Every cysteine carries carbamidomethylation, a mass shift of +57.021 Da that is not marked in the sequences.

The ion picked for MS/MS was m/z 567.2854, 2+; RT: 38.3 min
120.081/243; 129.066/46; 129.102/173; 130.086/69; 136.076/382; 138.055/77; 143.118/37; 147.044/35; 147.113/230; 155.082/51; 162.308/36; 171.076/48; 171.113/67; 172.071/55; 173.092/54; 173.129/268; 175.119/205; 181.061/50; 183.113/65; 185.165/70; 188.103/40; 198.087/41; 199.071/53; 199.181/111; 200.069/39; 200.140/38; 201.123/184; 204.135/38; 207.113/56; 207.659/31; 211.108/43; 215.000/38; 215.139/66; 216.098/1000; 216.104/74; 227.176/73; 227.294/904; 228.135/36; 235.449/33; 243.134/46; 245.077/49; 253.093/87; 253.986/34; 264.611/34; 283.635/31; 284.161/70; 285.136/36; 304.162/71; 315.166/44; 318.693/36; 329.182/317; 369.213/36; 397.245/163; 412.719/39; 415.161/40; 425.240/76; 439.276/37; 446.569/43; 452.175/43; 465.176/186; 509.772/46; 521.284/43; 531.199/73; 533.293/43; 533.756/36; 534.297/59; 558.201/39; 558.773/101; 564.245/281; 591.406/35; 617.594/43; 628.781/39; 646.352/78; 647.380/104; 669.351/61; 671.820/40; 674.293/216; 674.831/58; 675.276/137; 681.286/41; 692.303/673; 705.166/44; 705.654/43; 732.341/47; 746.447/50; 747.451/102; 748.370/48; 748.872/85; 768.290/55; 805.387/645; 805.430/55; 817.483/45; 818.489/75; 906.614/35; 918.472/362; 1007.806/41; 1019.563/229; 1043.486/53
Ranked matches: unidentified
Observed mass: 1132.556 Da

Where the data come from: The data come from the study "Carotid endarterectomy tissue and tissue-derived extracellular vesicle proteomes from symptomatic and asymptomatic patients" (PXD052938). Sample from Homo sapiens. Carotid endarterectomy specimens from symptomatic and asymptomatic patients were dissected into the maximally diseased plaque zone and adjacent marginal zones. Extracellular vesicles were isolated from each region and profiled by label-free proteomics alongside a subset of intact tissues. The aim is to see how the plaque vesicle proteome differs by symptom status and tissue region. Protein cleavage by trypsin. Measured on Orbitrap Exploris 480 (HCD).